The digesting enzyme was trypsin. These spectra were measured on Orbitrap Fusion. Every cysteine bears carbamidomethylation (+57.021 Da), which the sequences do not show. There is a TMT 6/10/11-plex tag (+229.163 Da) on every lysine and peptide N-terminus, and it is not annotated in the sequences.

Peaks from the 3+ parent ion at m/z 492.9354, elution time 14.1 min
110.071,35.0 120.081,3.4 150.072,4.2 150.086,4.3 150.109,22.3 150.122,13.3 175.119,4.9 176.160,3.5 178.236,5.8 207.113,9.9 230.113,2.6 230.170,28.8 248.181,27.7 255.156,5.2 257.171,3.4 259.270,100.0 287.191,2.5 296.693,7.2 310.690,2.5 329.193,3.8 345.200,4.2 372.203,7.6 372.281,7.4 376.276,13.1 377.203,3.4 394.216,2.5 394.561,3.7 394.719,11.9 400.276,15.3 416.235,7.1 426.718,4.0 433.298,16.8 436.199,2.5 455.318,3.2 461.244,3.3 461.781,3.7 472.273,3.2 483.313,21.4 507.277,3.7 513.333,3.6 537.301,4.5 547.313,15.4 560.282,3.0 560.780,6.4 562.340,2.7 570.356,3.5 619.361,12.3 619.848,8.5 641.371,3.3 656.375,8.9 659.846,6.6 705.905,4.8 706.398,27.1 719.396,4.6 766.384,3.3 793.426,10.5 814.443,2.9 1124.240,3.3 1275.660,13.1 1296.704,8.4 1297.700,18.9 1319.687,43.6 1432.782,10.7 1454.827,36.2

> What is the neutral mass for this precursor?
(m/z − 1.00728) × 3 = 1475.784 Da.

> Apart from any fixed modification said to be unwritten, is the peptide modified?
Yes, it has oxidation on M3.

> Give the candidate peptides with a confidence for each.
GIM(ox)HSSGEGK (99%)

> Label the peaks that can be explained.
  376.28 y1
  433.30 y2
  562.34 y3
  619.36 y4
  706.40 y5
  793.43 y6
  287.19 b1
  400.28 b2
  547.31 b3
  483.31 b3-64
  377.20 b5-18(2+)
  372.28 a2
  110.07 immonium H
  230.17 whole tag

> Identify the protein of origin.
Putative 6-phosphogluconate dehydrogenase YqeC (yqeC, P54448), residues 236 to 245.

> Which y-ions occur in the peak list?
y1, y2, y3, y4, y5 and y6.

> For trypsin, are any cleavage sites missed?
Missed sites: 0.